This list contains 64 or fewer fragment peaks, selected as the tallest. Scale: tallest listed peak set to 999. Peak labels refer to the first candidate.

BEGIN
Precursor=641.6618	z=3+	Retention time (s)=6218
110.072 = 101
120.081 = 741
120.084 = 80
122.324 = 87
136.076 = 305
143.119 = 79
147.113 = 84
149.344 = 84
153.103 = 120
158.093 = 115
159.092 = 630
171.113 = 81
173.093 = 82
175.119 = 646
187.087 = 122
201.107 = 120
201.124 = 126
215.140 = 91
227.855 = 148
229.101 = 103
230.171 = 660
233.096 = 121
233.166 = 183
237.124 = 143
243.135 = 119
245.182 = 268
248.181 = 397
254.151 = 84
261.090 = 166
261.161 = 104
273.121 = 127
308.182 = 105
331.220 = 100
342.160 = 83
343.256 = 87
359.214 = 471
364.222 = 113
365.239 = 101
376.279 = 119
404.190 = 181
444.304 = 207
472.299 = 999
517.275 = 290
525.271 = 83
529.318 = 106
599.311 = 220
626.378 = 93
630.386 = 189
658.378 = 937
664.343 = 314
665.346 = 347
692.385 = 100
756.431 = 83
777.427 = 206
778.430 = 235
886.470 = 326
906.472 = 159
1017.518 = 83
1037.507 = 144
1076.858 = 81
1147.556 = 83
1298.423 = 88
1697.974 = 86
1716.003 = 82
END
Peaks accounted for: y1 +R = 175.12; y3 +ND = 404.19; y4 +L = 517.28; y5 +F = 664.34; y6 +L = 777.43; y7 +E = 906.47; y8 +M = 1037.51; b1 +[TMT6plex]-E = 359.21; b2 +I = 472.30; b3 +W = 658.38; b5 +PM = 886.47; b6 +M = 1017.52; y1-NH3 = 158.09; y2-NH3 = 273.12; a1 = 331.22; a2 = 444.30; a3 = 630.39; PM-CO internal = 201.11; EL-CO internal = 215.14; PM internal = 229.10; ME-CO internal = 233.10; LF-CO internal = 233.17; EL internal = 243.14; ME internal = 261.09; LF internal = 261.16; Imm-F = 120.08; Imm-W = 159.09; intact tag = 230.17
First choice: [TMT6plex]-EIWPMMELFLNDR (99%)
PTMs: a TMT 6/10/11-plex tag on the N-terminus | Chemical formula: C85[13C]4H136N19[15N]O23S2 | Error: +0.1 ppm | Backbone bonds with an ion: 10 of 12 | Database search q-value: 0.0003 | Source protein: GTP:AMP phosphotransferase, mitochondrial (Ak3, Q9VGU6) | Protein positions: 201-213 | Protein's organism: Drosophila melanogaster | Neutral mass: 1921.964 Da | Residues whose order the peaks leave open: P4-M5, N11-D12

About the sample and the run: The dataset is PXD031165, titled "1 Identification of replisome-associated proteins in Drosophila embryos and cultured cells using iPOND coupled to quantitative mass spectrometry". Source organism: Drosophila melanogaster. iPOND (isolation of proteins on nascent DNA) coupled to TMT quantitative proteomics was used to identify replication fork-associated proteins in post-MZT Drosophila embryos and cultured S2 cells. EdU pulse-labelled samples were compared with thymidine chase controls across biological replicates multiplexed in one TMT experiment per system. Sample conditions: extract: iPOND streptavidin pull-down of EdU-labelled nascent chromatin; multiplexed conditions: EdU pulse and thymidine chase replicates. The digest was prepared with trypsin. Peptides were fragmented with HCD.